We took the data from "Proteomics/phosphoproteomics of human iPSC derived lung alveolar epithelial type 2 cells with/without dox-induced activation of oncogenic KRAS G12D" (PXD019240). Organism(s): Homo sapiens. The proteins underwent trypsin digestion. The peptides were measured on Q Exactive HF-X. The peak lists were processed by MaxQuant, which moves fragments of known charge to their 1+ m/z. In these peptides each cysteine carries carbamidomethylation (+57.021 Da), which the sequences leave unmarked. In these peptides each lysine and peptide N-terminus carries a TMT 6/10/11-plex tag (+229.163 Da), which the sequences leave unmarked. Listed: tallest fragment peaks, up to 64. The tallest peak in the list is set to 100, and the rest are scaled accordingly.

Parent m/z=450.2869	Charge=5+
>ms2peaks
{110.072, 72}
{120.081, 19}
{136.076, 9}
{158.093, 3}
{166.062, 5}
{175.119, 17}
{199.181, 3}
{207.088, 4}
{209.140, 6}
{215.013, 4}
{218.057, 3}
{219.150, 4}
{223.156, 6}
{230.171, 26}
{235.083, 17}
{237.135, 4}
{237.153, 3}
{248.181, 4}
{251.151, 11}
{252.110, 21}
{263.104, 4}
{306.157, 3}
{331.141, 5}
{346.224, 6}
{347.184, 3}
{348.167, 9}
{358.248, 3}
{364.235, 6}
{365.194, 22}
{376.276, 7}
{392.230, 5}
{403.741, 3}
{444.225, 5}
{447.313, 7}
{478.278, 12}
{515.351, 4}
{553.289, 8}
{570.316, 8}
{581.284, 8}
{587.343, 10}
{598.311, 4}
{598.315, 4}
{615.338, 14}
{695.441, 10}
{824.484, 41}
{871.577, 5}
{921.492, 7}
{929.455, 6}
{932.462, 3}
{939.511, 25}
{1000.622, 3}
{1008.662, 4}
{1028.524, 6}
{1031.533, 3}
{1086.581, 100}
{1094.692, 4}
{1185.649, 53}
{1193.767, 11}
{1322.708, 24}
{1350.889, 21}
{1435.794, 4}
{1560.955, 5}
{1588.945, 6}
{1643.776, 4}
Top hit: IGNKEACKVLAK, very likely, 90%
Modified residues: only the fixed ones
Mass error: +1.1 ppm
Share of listed intensity explained: 8%
Bond coverage: 5 of 11
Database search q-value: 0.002
From protein: Charged multivesicular body protein 2b (CHMP2B, Q9UQN3)
Protein's organism: Homo sapiens
Precursor neutral mass: 2246.398 Da
Ion assignments: intact tag (230.171), y1+ (376.276), y2+ (447.313), b8+ (1588.945), a8+ (1560.955), b4+ (871.577), b5+ (1000.622)